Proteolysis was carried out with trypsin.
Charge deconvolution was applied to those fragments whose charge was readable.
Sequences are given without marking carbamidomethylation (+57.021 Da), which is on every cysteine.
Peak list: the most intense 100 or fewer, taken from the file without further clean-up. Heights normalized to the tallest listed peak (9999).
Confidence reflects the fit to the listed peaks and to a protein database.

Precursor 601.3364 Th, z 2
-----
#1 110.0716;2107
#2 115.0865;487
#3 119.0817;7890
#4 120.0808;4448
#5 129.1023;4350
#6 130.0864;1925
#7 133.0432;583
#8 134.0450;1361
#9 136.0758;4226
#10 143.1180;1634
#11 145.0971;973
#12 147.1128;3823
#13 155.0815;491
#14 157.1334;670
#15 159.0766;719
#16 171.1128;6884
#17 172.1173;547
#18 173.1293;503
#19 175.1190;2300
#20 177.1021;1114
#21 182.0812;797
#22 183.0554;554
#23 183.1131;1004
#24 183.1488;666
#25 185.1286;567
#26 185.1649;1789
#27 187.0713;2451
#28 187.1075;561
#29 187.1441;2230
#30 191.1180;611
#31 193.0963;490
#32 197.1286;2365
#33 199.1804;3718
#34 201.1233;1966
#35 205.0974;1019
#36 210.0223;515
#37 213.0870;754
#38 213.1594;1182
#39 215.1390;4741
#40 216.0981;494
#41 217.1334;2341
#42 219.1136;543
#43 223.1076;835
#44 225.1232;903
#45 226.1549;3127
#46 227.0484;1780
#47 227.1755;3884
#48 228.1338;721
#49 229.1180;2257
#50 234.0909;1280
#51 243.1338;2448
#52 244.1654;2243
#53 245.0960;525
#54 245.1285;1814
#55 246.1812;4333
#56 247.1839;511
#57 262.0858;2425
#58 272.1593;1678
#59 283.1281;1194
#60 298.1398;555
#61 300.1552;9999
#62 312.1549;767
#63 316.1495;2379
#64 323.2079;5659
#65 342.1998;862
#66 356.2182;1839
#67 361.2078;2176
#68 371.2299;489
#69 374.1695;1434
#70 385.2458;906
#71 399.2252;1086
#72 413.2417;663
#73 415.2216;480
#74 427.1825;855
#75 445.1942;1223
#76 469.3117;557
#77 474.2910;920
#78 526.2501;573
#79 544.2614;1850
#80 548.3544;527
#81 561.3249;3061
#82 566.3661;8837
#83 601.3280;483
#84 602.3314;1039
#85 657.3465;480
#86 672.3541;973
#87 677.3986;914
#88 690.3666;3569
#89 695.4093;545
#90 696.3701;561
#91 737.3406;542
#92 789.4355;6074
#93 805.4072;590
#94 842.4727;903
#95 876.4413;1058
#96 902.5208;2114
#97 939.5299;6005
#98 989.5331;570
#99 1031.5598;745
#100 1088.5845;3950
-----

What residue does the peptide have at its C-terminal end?
Lysine, K.

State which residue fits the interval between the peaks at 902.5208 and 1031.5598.
The two peaks differ by 129.0390; this matches glutamate (E), residue mass 129.0426.

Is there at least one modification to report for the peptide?
No modification to report.

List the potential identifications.
IGEIVESLDVK
Estimated confidence: secure, 99%

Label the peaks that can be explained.
m/z 147.1128: y1
m/z 246.1812: y2
m/z 361.2078: y3
m/z 474.2910: y4
m/z 561.3249: y5
m/z 690.3666: y6
m/z 789.4355: y7
m/z 902.5208: y8
m/z 1031.5598: y9
m/z 1088.5845: y10
m/z 171.1128: b2
m/z 300.1552: b3
m/z 413.2417: b4
m/z 129.1023: y1-H2O
m/z 130.0864: y1-NH3
m/z 672.3541: y6-H2O
m/z 143.1180: a2
m/z 272.1593: a3
m/z 385.2458: a4
m/z 298.1398: internal-VES-H2O
m/z 316.1495: internal-VES
m/z 342.1998: internal-EIV
m/z 399.2252: internal-GEIV
m/z 415.2216: internal-SLDV
m/z 445.1942: internal-ESLD
m/z 172.1173: b2 13C
m/z 247.1839: y2 13C

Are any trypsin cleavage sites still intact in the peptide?
It has none.

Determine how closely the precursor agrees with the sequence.
m/z calculated: 601.3374. Resulting error: -1.6 ppm.